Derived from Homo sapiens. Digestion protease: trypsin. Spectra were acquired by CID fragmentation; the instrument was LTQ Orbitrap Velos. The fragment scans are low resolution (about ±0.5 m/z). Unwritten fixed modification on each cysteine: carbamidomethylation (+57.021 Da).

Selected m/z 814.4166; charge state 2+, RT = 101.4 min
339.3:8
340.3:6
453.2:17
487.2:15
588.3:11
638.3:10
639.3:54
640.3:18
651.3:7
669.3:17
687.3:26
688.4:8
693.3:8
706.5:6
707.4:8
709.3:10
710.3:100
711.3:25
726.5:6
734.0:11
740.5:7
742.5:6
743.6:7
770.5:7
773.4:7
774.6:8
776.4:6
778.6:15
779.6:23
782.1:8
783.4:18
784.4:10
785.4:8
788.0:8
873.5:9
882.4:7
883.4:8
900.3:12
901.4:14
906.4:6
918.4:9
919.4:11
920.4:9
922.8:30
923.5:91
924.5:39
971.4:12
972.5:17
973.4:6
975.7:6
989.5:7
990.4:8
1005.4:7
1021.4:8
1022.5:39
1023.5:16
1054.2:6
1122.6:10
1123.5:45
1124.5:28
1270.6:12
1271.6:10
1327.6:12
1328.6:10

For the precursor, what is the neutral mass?
Multiplying (m/z − 1.00728) by 2 gives a neutral mass of 1626.819 Da.

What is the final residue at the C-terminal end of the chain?
Arginine [R].

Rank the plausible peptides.
AAGTGFTVNVAWNGPR[+10.0083] (confidence 0.99)

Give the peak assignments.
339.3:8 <y3>
340.3:6 <?>
453.2:17 <y4>
487.2:15 <b6-H2O>
588.3:11 <b7-H2O>
638.3:10 <?>
639.3:54 <y5>
640.3:18 <y5 isotope>
651.3:7 <?>
669.3:17 <?>
687.3:26 <b8-H2O>
688.4:8 <b8-H2O isotope>
693.3:8 <y6-NH3>
706.5:6 <?>
707.4:8 <?>
709.3:10 <?>
710.3:100 <y6>
711.3:25 <y6 isotope>
726.5:6 <?>
734.0:11 <?>
740.5:7 <?>
742.5:6 <?>
743.6:7 <y14(2+)>
770.5:7 <?>
773.4:7 <?>
774.6:8 <?>
776.4:6 <?>
778.6:15 <?>
779.6:23 <?>
782.1:8 <?>
783.4:18 <?>
784.4:10 <?>
785.4:8 <?>
788.0:8 <?>
873.5:9 <?>
882.4:7 <?>
883.4:8 <?>
900.3:12 <?>
901.4:14 <b10-NH3>
906.4:6 <y8-NH3>
918.4:9 <b10>
919.4:11 <?>
920.4:9 <?>
922.8:30 <?>
923.5:91 <y8>
924.5:39 <y8 isotope>
971.4:12 <?>
972.5:17 <b11-NH3>
973.4:6 <b11-NH3 isotope>
975.7:6 <?>
989.5:7 <b11>
990.4:8 <?>
1005.4:7 <y9-NH3>
1021.4:8 <?>
1022.5:39 <y9>
1023.5:16 <y9 isotope>
1054.2:6 <?>
1122.6:10 <?>
1123.5:45 <y10>
1124.5:28 <y10 isotope>
1270.6:12 <y11>
1271.6:10 <?>
1327.6:12 <y12>
1328.6:10 <?>

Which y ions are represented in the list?
y3, y4, y5, y6, y8, y9, y10, y11, y12 and y14.